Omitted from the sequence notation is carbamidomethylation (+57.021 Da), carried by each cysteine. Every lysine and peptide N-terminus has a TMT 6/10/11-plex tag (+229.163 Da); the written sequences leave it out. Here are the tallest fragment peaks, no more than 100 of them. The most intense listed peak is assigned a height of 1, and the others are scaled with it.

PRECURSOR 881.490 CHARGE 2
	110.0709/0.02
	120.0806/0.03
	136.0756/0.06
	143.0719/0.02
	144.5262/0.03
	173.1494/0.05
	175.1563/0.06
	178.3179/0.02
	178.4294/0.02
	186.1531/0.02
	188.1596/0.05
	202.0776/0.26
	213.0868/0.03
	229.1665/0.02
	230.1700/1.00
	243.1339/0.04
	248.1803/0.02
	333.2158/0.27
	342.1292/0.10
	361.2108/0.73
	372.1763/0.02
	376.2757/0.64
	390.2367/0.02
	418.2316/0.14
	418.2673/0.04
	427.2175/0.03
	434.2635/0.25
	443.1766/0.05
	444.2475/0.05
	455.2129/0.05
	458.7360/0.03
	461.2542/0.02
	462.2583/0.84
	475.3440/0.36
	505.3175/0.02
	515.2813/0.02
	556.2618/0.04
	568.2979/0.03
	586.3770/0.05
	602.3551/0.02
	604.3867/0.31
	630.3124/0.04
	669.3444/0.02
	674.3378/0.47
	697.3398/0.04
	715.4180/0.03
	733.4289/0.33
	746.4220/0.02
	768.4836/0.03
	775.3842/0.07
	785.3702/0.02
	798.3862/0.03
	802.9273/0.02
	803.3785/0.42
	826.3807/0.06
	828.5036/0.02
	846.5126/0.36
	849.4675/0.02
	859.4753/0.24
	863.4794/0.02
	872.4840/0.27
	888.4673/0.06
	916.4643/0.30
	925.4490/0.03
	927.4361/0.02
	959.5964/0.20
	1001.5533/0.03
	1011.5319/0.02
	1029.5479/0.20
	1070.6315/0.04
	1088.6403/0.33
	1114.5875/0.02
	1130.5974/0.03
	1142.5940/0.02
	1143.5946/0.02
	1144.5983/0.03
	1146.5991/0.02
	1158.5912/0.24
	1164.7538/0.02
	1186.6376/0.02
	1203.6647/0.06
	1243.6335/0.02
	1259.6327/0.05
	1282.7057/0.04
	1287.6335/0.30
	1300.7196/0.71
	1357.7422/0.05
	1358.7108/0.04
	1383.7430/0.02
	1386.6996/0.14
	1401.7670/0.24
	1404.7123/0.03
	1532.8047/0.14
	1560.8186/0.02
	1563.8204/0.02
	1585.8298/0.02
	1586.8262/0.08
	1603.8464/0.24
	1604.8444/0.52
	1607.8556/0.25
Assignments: cleaved tag at 230.1700 | b2 at 462.2583 | b1 at 361.2108 | y9 at 1300.7196 | y1 at 376.2757 | b4 at 674.3378 | b5 at 803.3785 | y2 at 475.3440 | y5 at 846.5126 | y7 at 1088.6403 | y4 at 733.4289 | y3 at 604.3867 | b6 at 916.4643 | b9 at 1287.6335 | parent-H2O(2+) at 872.4840 | a1 at 333.2158 | a2 at 434.2635 | b8 at 1158.5912 | y10 at 1401.7670 | y6 at 959.5964 | b7 at 1029.5479 | b10 at 1386.6996 | PDE internal at 342.1292 | a5 at 775.3842 | a6 at 888.4673 | y8 at 1203.6647 | y3-H2O at 586.3770 | PDEI internal at 455.2129 | b2-H2O at 444.2475 | TPDE internal at 443.1766 | a9 at 1259.6327 | EI internal at 243.1339 | y9-H2O at 1282.7057 | y7-H2O at 1070.6315 | a10 at 1358.7108 | PDEILE internal at 697.3398 | y4-H2O at 715.4180 | a7 at 1001.5533 | PDEIL internal at 568.2979 | a8 at 1130.5974 | PD internal at 213.0868 | y8-NH3 at 1186.6376 | LEE internal at 372.1763 | y5-H2O at 828.5036 | b7-H2O at 1011.5319 | b5-H2O at 785.3702
Proposed peptide: MTPDEILEEVK
How sure: 99%
Not ruled out: n/a
Formula: C72[13C]8H134N14[15N]2O25S | Explained intensity: 76% | Cleavages seen: 10 of 10 | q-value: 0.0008 | Measured neutral mass: 1760.965 Da | Residues whose order the peaks leave open: none

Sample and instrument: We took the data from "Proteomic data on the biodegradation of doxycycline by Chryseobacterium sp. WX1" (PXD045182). The sample comes from Chryseobacterium sp. P567. Cells lysed in 8 M urea/1% SDS with sonication, BCA quantified, reduced, alkylated, digested; peptides TMT-labelled, pooled, fractionated by high-pH C18 UPLC; fractions analysed on Orbitrap Exploris 480. Experimental condition: strain: WX1; material: cells; time: 24 h; medium: doxycycline degradation medium. The protease here was trypsin. Which instrument and fragmentation? Orbitrap Exploris 480 and HCD.